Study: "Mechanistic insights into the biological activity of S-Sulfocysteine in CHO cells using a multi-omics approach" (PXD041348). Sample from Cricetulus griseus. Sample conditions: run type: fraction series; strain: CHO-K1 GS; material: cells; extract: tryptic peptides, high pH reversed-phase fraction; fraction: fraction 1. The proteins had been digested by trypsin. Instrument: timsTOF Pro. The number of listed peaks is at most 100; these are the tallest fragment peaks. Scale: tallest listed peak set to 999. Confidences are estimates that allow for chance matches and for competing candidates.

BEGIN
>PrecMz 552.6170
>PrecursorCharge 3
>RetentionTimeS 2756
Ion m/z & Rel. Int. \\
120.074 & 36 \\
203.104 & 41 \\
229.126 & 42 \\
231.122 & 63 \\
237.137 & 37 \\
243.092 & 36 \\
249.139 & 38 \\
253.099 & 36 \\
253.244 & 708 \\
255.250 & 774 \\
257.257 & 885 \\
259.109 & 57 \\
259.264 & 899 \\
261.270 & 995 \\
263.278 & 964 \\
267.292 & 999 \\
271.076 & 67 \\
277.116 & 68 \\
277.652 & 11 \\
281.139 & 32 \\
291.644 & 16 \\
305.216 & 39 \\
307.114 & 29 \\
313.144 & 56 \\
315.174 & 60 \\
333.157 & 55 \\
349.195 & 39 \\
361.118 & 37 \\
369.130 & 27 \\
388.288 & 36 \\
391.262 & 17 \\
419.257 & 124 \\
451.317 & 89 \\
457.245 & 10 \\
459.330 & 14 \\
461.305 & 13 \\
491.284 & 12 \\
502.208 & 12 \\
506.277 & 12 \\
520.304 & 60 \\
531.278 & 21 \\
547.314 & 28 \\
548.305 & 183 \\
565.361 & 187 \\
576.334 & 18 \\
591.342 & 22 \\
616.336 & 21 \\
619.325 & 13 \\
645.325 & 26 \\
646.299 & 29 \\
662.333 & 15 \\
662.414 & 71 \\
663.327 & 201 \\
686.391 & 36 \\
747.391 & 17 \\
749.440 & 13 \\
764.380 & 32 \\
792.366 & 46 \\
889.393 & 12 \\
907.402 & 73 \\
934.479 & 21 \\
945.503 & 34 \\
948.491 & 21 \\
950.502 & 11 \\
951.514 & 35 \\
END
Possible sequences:
1. [+304.2071]-NEDEDSPNK[+304.2071] (probable)
Precursor error: -0.2 ppm
Share of listed intensity explained: 14%
Bonds covered: 8 of 8
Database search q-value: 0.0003
Order not fixed by the main ion series: none
What each peak is: 451.317 (y1 +K[+304.2071]), 565.361 (y2 +N), 662.414 (y3 +P), 749.440 (y4 +S), 419.257 (b1 +[+304.2071]-N), 548.305 (b2 +E), 663.327 (b3 +D), 792.366 (b4 +E), 907.402 (b5 +D), 531.278 (b2-17), 645.325 (b3-18), 646.299 (b3-17), 889.393 (b5-18), 391.262 (a1), 520.304 (a2), 305.216 (tag ion)